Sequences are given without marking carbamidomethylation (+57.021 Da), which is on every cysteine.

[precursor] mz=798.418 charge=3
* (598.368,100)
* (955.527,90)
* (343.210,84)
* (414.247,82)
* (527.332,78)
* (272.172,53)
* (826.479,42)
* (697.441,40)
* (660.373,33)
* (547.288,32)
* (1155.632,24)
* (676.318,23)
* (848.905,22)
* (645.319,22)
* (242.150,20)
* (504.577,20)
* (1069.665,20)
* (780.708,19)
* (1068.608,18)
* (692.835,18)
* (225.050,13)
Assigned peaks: 272.172 y2, 343.210 y3, 414.247 y4, 527.332 y5, 598.368 y6, 697.441 y7, 826.479 y8, 955.527 y9, 1068.608 y10, 1155.632 y11, 242.150 b3, 547.288 b6, 660.373 b7
Proposed peptides: {"AGIAYALSTMGTTSIEEVALAAPR": "99%"}
Formula: C104H173N27O35S; Intensity explained: 82%; Bond coverage: 13 of 23; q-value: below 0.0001

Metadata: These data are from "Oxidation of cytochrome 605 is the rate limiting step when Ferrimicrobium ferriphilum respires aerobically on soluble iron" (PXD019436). In terms of species, the sample is from Ferrimicrobium acidiphilum DSM 19497. Recorded for this sample: strain: DSM 19497; material: cells. Protein cleavage by trypsin. For these measurements the instrument was Orbitrap Fusion and fragmentation was done by HCD.